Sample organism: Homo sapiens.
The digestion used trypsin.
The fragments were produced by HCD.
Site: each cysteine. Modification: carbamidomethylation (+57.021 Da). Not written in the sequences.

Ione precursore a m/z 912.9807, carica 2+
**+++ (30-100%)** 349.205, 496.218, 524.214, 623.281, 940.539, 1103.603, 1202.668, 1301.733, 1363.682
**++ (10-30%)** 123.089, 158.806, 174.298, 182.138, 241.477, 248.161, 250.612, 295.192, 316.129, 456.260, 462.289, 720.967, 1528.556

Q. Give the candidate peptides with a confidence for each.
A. [Gln->pyro-Glu]-QPEWVVYHELVLTTK
Confidence: 0.99

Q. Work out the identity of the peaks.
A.
248.161	y_2
316.129	int(EW)
349.205	y_3
462.289	y_4
496.218	a_4
524.214	b_4
623.281	b_5
940.539	y_8
1103.603	y_9
1202.668	y_10
1301.733	y_11
1363.682	b_11

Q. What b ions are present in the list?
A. b4, b5 and b11.

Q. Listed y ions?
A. y2, y3, y4, y8, y9, y10 and y11.

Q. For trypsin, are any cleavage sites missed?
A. No missed sites.

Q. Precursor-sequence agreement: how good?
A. The calculated m/z comes out at 912.9802, for an error of +0.6 ppm.